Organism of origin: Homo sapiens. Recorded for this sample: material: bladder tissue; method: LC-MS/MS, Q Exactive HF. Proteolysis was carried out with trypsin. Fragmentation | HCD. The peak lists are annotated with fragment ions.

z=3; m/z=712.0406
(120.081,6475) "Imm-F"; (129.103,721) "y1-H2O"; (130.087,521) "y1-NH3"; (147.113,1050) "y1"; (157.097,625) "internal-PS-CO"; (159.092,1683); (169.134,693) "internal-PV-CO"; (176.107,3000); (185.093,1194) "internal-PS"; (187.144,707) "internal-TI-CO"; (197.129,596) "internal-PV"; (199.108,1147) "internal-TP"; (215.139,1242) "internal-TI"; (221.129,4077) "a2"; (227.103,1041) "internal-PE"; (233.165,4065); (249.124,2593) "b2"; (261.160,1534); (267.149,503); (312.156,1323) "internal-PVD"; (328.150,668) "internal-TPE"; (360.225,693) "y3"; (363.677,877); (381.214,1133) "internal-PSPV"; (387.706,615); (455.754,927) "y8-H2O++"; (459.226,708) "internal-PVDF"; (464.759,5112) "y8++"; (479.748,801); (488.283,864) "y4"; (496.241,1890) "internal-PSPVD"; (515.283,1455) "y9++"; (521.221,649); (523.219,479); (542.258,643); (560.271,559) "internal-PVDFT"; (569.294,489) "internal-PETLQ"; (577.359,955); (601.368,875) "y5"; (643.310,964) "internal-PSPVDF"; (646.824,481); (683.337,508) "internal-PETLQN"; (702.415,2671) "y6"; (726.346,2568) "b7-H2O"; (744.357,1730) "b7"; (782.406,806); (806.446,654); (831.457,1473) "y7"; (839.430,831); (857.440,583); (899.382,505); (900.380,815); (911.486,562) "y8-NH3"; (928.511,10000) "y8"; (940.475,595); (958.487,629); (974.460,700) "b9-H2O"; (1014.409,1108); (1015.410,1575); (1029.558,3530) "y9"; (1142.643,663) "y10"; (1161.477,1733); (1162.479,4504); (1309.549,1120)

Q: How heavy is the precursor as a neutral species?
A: 2133.100 Da, from (m/z − 1.00728) × 3.

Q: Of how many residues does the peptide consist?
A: 19 residues.

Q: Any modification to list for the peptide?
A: No, none to report.

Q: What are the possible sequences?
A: FTPSPVDFTITPETLQNVK - 0.99

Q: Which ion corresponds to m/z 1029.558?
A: The m/z 1029.558 peak is y9, meaning the last 9 residues (TPETLQNVK), charge 1+.